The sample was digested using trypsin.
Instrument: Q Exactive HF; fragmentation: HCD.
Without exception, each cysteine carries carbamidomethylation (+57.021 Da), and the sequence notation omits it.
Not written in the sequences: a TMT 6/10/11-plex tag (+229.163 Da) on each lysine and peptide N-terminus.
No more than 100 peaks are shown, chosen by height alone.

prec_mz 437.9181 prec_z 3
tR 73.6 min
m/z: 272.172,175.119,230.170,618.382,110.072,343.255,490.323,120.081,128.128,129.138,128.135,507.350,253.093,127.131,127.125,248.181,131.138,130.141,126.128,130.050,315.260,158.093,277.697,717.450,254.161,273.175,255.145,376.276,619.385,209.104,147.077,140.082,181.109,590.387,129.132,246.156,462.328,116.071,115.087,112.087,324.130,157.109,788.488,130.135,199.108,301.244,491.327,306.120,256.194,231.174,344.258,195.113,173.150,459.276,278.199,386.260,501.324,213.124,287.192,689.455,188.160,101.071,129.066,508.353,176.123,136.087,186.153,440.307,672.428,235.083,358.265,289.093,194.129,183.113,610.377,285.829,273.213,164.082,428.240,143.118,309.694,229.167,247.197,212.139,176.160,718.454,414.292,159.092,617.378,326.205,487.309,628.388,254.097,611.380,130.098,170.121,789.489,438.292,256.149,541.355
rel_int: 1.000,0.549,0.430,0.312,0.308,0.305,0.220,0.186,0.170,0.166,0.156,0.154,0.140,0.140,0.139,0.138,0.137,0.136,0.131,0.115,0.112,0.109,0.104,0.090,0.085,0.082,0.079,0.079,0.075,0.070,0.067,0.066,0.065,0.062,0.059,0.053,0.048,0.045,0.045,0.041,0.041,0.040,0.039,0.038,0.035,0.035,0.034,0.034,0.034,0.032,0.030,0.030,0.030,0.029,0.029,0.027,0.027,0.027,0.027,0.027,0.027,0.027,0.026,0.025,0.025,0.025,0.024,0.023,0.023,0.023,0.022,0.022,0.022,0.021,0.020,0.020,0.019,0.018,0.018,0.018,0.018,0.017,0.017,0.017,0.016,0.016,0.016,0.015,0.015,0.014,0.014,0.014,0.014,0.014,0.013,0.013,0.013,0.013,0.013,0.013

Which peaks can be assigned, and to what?
175.12 -> y1, 272.17 -> y2, 343.26 -> b1, 490.32 -> b2, 618.38 -> b3, 717.45 -> b4, 788.49 -> b5, 157.11 -> y1-H2O, 158.09 -> y1-NH3, 254.16 -> y2-H2O, 255.15 -> y2-NH3, 315.26 -> a1, 462.33 -> a2, 590.39 -> a3, 689.46 -> a4, 181.11 -> int(AH-CO), 209.10 -> int(AH), 253.09 -> int(HD), 324.13 -> int(AHD), 101.07 -> Q immonium, 110.07 -> H immonium, 112.09 -> R-NH3 immonium, 120.08 -> F immonium, 230.17 -> whole tag, 126.13 -> reporter, 127.13 -> reporter, 127.13 -> reporter, 128.13 -> reporter, 128.14 -> reporter, 129.13 -> reporter, 129.14 -> reporter, 130.14 -> reporter, 130.14 -> reporter, 131.14 -> reporter, 176.12 -> y1 iso1, 231.17 -> whole tag iso1, 254.10 -> int(HD) iso1, 256.15 -> y2-NH3 iso1, 273.18 -> y2 iso1, 344.26 -> b1 iso1, 491.33 -> b2 iso1, 619.39 -> b3 iso1, 718.45 -> b4 iso1, 789.49 -> b5 iso1

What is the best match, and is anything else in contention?
LFQVAHDPR
Conf.: almost certain

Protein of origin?
protochlorophyllide reductase (EHUX00137_LOCUS20242, A0A7S3SG61), residues 310 to 318 (shared; other genes: 1).